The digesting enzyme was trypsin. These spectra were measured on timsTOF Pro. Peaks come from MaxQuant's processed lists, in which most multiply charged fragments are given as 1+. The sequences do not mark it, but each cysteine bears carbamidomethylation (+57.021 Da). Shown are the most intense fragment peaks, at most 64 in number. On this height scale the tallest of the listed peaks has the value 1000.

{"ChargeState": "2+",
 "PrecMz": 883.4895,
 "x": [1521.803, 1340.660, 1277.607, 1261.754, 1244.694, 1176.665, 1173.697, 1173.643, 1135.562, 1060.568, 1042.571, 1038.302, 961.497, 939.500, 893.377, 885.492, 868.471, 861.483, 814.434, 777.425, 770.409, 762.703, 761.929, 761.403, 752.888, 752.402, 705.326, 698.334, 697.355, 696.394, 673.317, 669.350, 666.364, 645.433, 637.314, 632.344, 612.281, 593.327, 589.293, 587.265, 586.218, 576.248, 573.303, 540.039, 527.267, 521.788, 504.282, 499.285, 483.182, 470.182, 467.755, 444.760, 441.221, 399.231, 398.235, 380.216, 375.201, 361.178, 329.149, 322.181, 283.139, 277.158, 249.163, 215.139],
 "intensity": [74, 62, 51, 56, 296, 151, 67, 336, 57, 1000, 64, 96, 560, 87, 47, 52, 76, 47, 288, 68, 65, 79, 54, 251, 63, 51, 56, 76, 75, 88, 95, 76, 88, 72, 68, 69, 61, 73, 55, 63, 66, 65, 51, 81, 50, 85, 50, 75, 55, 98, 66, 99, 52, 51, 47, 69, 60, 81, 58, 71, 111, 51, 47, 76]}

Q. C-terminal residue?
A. Leucine or isoleucine, i.e. L/I.

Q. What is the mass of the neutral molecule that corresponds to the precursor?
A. M = (m/z − 1.00728) × 2 = 1764.964 Da.

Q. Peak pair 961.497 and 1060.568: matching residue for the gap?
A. The residue mass of valine (V) is 99.068, which matches the gap of 99.071.

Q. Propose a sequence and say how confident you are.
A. {"KLEQDTVFVLANYIL": "confident"}

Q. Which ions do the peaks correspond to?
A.
ion	m/z
b9	1060.568
b8	961.497
b10	1173.643
b11	1244.694
b7	814.434
b13²⁺	761.403
b9-H2O²⁺	521.788
b6-NH3	698.334
b6-H2O	697.355
b4	499.285
b13	1521.803
y5	593.327
b9-H2O	1042.571
b13-NH3²⁺	752.888
b13-H2O²⁺	752.402
y4-H2O	504.282